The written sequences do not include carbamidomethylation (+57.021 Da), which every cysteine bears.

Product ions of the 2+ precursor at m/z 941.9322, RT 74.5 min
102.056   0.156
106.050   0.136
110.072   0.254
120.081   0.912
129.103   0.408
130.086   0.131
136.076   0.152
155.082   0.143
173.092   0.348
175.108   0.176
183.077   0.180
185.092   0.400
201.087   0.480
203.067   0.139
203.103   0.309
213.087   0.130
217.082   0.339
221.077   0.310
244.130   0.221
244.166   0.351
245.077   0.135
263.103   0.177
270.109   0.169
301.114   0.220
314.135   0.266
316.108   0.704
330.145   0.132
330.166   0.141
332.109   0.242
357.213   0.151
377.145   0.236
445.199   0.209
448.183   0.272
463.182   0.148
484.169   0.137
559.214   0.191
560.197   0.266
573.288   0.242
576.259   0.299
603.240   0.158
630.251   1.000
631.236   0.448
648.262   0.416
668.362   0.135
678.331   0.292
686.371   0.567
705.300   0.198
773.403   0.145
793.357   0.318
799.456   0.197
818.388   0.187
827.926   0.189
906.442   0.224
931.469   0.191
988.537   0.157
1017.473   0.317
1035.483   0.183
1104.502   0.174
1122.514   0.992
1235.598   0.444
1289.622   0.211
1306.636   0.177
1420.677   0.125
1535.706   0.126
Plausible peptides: {"EAFDNAISELDKLSEDS": "very high, 99%"}
Modified residues: none
Calculated mass: 1881.8480 Da
Explained intensity: 62%
Bonds covered: 12 of 16
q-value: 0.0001
Peptide ends: one end was not made by the enzyme
Annotation: 630.251 b6-H2O; 1122.514 y10; 120.081 imm(F); 201.087 b2; 631.236 b6-NH3; 1235.598 y11; 648.262 b6; 173.092 a2; 217.082 int. SE; 793.357 y7; 1017.473 y9-H2O; 221.077 y2; 678.331 y6; 448.183 int. AFDN; 560.197 b5-NH3; 332.109 y3-H2O; 377.145 int. FDN; 906.442 y8; 244.130 int. DK; 301.114 int. DNA; 1289.622 y12-NH3; 559.214 b5-H2O; 1035.483 y9; 183.077 b2-H2O; 1306.636 y12; 263.103 int. FD; 1104.502 y10-H2O; 102.056 a1; 357.213 int. LDK; 463.182 b4; 330.166 int. ISE; 203.067 y2-H2O; 106.050 y1; 245.077 int. ED; 330.145 b3-H2O; 1535.706 y14; 1420.677 y13

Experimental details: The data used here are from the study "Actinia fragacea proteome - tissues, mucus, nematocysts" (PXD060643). Sampled organism(s): Actinia fragacea. Conditions of this sample: extract: SDT buffer protein extract, trypsin digest. The digesting enzyme was trypsin. Acquisition details: instrument Q Exactive HF, fragmentation HCD.